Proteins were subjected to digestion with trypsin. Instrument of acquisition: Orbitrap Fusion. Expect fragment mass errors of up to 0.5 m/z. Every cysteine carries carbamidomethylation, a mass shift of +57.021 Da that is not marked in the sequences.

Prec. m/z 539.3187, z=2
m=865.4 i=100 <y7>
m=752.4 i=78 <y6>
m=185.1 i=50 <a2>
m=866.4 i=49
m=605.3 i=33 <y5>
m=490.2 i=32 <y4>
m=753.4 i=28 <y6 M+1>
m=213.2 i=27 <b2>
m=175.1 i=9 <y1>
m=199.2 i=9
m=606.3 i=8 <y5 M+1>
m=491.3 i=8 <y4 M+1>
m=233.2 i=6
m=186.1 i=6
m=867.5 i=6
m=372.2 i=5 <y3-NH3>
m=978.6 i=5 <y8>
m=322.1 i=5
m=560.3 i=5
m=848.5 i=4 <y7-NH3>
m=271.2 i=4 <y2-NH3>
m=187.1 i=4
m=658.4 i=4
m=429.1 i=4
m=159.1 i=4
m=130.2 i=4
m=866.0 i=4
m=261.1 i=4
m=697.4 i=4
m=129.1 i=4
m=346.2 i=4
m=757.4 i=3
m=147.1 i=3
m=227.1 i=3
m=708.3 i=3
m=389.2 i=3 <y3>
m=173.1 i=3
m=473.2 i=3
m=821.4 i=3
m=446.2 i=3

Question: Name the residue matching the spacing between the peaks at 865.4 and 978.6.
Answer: The residue matching the gap of 113.2 is leucine or isoleucine (L/I), residue mass 113.1.

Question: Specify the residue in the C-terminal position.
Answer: The residue is arginine (R).

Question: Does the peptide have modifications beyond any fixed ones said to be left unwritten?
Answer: No modification to report.

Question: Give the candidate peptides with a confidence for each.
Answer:
1. VIIFDTTLR | 99%